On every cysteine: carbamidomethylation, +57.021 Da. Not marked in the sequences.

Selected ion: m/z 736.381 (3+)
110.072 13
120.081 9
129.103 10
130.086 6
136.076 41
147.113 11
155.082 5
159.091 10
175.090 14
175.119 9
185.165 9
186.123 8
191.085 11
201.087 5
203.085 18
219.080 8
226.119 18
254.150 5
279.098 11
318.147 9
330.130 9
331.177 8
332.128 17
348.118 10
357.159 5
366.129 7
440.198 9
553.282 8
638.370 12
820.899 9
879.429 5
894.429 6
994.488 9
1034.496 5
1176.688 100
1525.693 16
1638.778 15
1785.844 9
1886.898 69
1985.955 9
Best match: MAEEPGAMTLPSGVVVHVLNR
ID confidence: probable, 90%
Mods: none; Calculated mass: 2206.1238 Da; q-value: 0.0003; Species: Trypanosoma brucei; Precursor neutral mass: 2206.121 Da
Matched peaks: immonium H 110.07; a(2) 175.09; y(1) 175.12; b(2) 203.09; int(PGA) 226.12; int(AEE) 330.13; b(3) 332.13; int(PGAM) 357.16; y(5) 638.37; y(11) 1176.69

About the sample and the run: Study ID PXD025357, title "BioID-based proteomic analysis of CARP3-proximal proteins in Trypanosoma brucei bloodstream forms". Species: Trypanosoma brucei. Conditions of this sample: material: cells; time: bloodstream form. The sample was digested using trypsin. The experiment used Q Exactive as its mass spectrometer. Peaks come from MaxQuant's processed lists, in which most multiply charged fragments are given as 1+.